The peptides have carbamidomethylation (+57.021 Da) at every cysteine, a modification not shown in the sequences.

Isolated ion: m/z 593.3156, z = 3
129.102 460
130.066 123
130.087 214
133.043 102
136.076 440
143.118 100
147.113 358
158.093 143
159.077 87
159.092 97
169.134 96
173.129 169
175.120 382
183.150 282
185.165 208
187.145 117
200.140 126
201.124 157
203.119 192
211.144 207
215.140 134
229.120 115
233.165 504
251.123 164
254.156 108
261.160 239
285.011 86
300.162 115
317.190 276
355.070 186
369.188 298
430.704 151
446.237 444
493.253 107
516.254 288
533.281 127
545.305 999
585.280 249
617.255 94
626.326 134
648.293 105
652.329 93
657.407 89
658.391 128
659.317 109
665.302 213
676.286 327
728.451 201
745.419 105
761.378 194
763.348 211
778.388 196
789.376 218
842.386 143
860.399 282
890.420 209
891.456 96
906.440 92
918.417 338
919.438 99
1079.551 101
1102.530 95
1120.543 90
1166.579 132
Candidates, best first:
#1 LFITHSGYNSIVEAAR [0.99]
Formula: C80H124N22O24 | Monoisotopic mass: 1776.9159 Da | Explained intensity: 33% | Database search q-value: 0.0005 | From protein: Putative UDP-glucuronosyltransferase ugt-46 (ugt-46, Q10941)
Peak identities: 175.120 y1; 317.190 y3; 446.237 y4; 545.305 y5; 658.391 y6; 745.419 y7; 1079.551 y10; 1166.579 y11; 652.329 y12++; 261.160 b2; 1120.543 b10; 158.093 y1-NH3; 1102.530 b10-H2O; 233.165 a2; 136.076 immonium Y

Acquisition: Species in the dataset: Caenorhabditis elegans and Homo sapiens. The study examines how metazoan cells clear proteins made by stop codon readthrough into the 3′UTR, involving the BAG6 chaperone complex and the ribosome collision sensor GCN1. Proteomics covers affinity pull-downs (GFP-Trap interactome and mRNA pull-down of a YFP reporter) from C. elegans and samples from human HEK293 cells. The proteins were cleaved with trypsin. Precursors were fragmented using HCD; instrument: Q Exactive HF.